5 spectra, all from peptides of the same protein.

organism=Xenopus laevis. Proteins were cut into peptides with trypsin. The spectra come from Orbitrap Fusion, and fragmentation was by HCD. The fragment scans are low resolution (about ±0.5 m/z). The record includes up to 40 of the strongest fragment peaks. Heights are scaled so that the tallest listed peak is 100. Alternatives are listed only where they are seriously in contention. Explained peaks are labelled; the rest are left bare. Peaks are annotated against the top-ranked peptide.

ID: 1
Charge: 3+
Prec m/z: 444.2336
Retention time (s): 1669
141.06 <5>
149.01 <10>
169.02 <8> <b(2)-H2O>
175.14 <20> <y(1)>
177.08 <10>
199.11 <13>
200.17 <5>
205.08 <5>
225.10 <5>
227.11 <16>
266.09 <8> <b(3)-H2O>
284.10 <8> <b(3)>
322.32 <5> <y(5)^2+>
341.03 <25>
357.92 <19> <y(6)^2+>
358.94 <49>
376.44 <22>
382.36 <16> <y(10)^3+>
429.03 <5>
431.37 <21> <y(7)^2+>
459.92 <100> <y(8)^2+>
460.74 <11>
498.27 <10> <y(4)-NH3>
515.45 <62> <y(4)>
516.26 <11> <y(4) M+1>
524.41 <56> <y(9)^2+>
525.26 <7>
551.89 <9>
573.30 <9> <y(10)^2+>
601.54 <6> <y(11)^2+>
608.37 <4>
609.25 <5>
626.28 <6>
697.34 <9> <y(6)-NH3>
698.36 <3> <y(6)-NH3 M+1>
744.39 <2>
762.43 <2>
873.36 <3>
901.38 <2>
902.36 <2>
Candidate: EGPEGFAQAIRR
Estimated probability: 99%

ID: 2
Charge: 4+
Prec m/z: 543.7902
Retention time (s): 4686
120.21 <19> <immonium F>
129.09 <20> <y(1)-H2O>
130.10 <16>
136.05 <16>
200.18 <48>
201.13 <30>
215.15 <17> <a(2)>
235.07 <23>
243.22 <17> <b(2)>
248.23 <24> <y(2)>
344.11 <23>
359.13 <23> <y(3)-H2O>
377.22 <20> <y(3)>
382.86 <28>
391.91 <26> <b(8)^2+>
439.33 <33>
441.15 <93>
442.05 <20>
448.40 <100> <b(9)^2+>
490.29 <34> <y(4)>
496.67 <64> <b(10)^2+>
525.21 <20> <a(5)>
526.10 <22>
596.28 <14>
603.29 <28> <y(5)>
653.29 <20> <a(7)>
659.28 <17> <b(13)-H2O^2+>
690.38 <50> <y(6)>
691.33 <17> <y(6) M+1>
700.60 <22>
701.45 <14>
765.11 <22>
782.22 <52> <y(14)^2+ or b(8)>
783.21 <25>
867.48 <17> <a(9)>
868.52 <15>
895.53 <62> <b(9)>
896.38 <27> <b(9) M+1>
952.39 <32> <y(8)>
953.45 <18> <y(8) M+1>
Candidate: IEGRPGATLPPMDFSILETK
Estimated probability: 99%

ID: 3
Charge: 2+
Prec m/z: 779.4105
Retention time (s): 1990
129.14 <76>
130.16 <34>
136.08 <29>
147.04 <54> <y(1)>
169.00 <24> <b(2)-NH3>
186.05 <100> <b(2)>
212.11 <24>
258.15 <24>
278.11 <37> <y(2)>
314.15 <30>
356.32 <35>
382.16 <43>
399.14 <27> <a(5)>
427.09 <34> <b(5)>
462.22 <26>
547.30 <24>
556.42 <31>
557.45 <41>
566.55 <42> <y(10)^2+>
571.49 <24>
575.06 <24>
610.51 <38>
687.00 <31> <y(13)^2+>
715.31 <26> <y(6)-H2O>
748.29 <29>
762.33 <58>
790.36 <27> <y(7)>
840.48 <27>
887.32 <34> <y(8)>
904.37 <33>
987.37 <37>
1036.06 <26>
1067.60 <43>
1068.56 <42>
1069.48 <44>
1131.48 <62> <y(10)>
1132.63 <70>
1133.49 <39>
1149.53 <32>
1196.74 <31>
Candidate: GQIGAPM[Oxidation]PGKVIDMK
Estimated probability: 99%

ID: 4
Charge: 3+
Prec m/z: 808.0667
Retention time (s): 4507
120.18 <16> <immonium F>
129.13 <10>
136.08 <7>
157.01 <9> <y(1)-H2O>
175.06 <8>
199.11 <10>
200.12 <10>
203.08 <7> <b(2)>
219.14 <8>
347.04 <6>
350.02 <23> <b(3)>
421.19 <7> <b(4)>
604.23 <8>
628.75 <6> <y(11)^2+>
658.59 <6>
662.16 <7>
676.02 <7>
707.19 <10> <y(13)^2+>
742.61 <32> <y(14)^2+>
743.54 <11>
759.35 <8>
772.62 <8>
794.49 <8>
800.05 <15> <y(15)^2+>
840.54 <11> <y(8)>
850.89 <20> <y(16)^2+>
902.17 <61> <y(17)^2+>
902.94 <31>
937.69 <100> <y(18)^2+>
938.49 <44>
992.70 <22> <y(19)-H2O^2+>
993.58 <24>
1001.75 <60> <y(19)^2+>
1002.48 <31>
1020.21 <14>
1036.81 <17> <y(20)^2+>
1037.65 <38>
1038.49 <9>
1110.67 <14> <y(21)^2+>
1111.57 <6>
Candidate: SDFAQACTDAGVRFIGPSPEVVR
Estimated probability: 99%

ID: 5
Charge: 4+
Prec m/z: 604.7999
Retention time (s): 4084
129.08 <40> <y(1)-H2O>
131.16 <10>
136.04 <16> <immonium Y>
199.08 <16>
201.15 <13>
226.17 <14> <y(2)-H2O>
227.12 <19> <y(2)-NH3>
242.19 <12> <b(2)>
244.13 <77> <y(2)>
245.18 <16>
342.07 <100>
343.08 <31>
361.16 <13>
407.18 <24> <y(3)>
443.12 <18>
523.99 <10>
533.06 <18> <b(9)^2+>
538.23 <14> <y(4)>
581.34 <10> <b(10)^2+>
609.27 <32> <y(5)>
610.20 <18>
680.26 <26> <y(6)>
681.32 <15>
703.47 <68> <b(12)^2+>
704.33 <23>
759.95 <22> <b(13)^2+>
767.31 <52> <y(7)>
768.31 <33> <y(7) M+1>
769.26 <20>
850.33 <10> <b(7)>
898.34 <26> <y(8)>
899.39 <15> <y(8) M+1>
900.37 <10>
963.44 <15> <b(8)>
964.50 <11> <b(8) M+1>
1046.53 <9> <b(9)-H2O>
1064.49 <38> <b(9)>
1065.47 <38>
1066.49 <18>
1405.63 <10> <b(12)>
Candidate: LKSKYDDITPEDIMSAAMYPK
Estimated probability: 99%

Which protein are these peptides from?
Pyruvate carboxylase (LOC108715122, A0A1L8GCZ4).

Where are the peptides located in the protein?
SDFAQACTDAGVRFIGPSPEVVR (125-147), EGPEGFAQAIRR (548-559), IEGRPGATLPPMDFSILETK (974-993), LKSKYDDITPEDIMSAAMYPK (994-1014), GQIGAPMPGKVIDMK (1109-1123).

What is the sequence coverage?
The peptides include 91 of the 1177 residues of the protein (8%).